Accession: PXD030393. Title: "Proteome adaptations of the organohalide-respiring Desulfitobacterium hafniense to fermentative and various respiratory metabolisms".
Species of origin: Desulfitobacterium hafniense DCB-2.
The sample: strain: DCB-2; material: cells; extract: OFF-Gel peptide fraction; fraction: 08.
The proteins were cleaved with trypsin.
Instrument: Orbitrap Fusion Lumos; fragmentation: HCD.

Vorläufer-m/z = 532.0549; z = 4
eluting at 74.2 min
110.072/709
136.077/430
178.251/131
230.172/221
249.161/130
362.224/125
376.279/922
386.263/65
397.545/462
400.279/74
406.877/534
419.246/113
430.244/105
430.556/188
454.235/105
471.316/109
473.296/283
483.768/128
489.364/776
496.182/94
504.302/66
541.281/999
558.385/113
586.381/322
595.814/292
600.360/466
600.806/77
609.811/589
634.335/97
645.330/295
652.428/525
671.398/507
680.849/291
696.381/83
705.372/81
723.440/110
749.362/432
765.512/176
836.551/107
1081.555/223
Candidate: [TMT6plex]-GVSIHNEDHAALYIK[TMT6plex]
Probability: 0.99
Competing matches: none found
Modified residues: a TMT 6/10/11-plex tag on the N-terminus and a TMT 6/10/11-plex tag on K15
Elemental formula: C90[13C]8H155N23[15N]2O27
Calculated monoisotopic mass: 2124.1733 Da
Bonds covered: 13 of 14
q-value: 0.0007
Protein: Dockerin type 1 (Dhaf_2307, B8FTA4)
Location: 128-142
Neutral mass: 2124.190 Da
Peaks accounted for: {"110.072": "imm. H", "136.077": "imm. Y", "230.172": "whole tag", "362.224": "b5^2", "376.279": "y1", "386.263": "b2", "406.877": "b9^3", "419.246": "b6^2", "430.244": "y9^3", "430.556": "b10^3", "454.235": "b11^3", "473.296": "b3", "483.768": "b7^2", "489.364": "y2", "496.182": "internal HNED", "541.281": "b8^2", "558.385": "a4", "586.381": "b4", "600.806": "b9-H2O^2", "609.811": "b9^2", "645.330": "b10^2", "652.428": "y3", "680.849": "b11^2", "723.440": "b5", "765.512": "y4", "836.551": "y5", "1081.555": "b8"}